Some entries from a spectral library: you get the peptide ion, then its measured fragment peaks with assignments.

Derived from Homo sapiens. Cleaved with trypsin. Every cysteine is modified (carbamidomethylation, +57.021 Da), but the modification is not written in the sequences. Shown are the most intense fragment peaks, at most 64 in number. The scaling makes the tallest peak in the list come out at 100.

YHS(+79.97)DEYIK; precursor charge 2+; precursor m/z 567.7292
273.131 = 15 (a2)
323.120 = 17
412.077 = 12 (S(+79.97)DE internal)
423.262 = 12 (y3)
423.268 = 19
436.692 = 16
437.203 = 20 (y7-H3PO4++)
459.240 = 21
477.165 = 11
486.197 = 100 (y7++)
499.179 = 21
505.164 = 17
509.737 = 16
510.292 = 15
518.744 = 39 (precursor-H3PO4++)
519.228 = 14
520.281 = 15
527.749 = 28
530.840 = 12
532.748 = 12
534.730 = 11
549.128 = 15
550.208 = 30
552.295 = 20 (y4)
553.133 = 12
553.308 = 27
558.736 = 13
559.217 = 12 (precursor-NH3++)
559.726 = 15
575.136 = 17 (S(+79.97)DEY internal)
583.158 = 19 (b4)
586.170 = 15
586.220 = 14
586.796 = 18
614.221 = 13 (b5-H3PO4)
615.242 = 13
619.371 = 12
627.271 = 13
667.195 = 11
684.197 = 17 (a5)
684.215 = 11
694.184 = 15 (b5-H2O)
712.196 = 53 (b5)
712.215 = 17
714.232 = 11
719.339 = 14
722.188 = 12
736.343 = 15
736.355 = 62 (y6-H3PO4)
749.295 = 19
765.344 = 11
777.289 = 16 (b6-H3PO4)
825.267 = 14
830.443 = 19
834.325 = 32 (y6)
847.265 = 34 (a6)
871.368 = 12
873.410 = 20 (y7-H3PO4)
875.259 = 93 (b6)
877.383 = 15
890.354 = 16 (b7-H3PO4)
893.411 = 14
912.374 = 11
971.372 = 11 (y7)
Assignment confidence: 99%